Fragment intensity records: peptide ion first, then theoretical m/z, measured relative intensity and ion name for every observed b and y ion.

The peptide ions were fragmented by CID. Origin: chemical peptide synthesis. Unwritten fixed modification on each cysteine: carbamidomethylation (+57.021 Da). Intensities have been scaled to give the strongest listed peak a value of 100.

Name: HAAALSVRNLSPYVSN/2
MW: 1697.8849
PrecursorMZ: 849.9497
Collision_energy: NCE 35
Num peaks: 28
351.178 3 b4
464.262 5 b5
482.225 1 y4
551.294 3 b6
560.815 9 b11(2+)
579.277 37 y5
609.341 5 b12(2+)
618.323 1 y11(2+)
650.362 4 b7
666.309 14 y6
690.873 40 b13(2+)
710.383 1 y13(2+)
740.407 100 b14(2+)
779.393 3 y7
781.420 1 y15(2+)
783.923 38 b15(2+)
806.463 10 b8
893.436 2 y8
920.506 2 b9
1033.590 30 b10
1049.537 7 y9
1120.622 70 b11
1148.606 4 y10
1235.638 10 y11
1348.722 3 y12
1380.738 2 b13
1419.759 4 y13
1490.796 7 y14

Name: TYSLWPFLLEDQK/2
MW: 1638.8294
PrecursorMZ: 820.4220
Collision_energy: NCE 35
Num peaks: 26
265.118 2 b2
275.171 1 y2
352.150 4 b3
373.208 1 y6(2+)
390.198 2 y3
446.742 12 y7(2+)
465.234 3 b4
519.241 4 y4
588.308 7 y9(2+)
632.325 7 y5
644.850 3 y10(2+)
651.314 18 b5
688.366 4 y11(2+)
745.409 3 y6
748.366 3 b6
769.898 2 y12(2+)
892.477 3 y7
895.435 2 b7
989.530 100 y8
1008.519 3 b8
1121.603 3 b9
1175.609 29 y9
1250.646 2 b10
1288.694 3 y10
1365.672 2 b11
1375.726 8 y11

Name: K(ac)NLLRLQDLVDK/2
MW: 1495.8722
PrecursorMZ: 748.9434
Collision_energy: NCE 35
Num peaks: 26
262.140 21 y2
285.156 4 b2
361.208 9 y3
398.240 6 b3
454.787 2 b7(2+)
474.292 65 y4
511.324 2 b4
512.301 18 b8(2+)
568.843 11 b9(2+)
589.319 7 y5
606.869 1 y10(2+)
618.377 4 b10(2+)
663.891 2 y11(2+)
667.425 9 b5
675.891 5 b11(2+)
717.378 7 y6
780.509 6 b6
830.462 4 y7
908.568 14 b7
986.563 4 y8
1023.595 100 b8
1099.647 3 y9
1136.679 21 b9
1212.731 2 y10
1235.747 43 b10
1350.774 24 b11